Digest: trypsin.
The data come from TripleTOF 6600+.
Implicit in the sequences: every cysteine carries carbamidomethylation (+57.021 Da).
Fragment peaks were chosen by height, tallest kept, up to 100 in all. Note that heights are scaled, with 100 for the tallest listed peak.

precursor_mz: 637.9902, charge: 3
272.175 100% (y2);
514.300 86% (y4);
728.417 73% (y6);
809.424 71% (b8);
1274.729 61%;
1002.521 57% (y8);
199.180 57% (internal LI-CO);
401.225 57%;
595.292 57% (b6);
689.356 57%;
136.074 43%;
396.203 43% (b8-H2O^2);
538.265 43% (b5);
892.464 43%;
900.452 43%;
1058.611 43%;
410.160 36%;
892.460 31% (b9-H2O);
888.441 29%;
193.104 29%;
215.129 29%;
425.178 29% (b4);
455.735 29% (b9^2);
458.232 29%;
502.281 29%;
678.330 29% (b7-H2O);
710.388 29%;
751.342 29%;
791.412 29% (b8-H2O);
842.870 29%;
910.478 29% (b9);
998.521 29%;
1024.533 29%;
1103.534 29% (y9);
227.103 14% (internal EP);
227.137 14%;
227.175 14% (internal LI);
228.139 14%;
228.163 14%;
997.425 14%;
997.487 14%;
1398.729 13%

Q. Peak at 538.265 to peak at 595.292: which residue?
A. Subtraction gives 57.027, which matches the residue mass of glycine (G) (57.021).

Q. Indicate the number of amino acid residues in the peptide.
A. It has 17 residues.

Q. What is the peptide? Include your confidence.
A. HADTLGTLTNCTLIEPR
Certainty: secure

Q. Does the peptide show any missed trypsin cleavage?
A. No missed cleavages.